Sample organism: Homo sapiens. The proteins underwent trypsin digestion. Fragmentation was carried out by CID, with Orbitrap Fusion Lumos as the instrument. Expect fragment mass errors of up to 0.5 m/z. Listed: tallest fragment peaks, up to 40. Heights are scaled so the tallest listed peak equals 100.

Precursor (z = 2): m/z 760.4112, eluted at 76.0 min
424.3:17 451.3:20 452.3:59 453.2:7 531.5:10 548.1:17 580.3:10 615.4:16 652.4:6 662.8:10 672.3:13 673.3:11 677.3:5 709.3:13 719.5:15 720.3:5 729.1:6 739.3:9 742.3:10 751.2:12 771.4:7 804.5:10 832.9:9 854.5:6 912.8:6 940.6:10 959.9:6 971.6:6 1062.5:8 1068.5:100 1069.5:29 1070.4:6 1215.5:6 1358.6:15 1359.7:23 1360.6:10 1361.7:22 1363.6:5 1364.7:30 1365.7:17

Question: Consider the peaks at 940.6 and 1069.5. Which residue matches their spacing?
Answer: The residue mass of glutamate (E) is 129.0, which matches the gap of 128.9.

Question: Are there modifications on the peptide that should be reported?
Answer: Yes. The peptide carries the following: a TMTpro tag on the N-terminus, methylthio (MMTS) blocking on C3 and a TMTpro tag on K7.

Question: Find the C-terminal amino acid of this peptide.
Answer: Lysine [K].

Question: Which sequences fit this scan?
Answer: [TMTpro]-FPC[Methylthio]LEEK[TMTpro] - 98%

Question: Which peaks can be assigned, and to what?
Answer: 1068.5 y6+, 452.3 b1+, 1069.5 b6+, 451.3 y1+, 424.3 a1+, 709.3 y3+, 804.5 y4-H2O+, 940.6 b5+, 580.3 y2+, 453.2 b1+ M+1, 971.6 y5+, 1070.4 b6+ M+1

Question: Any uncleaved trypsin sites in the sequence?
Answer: None.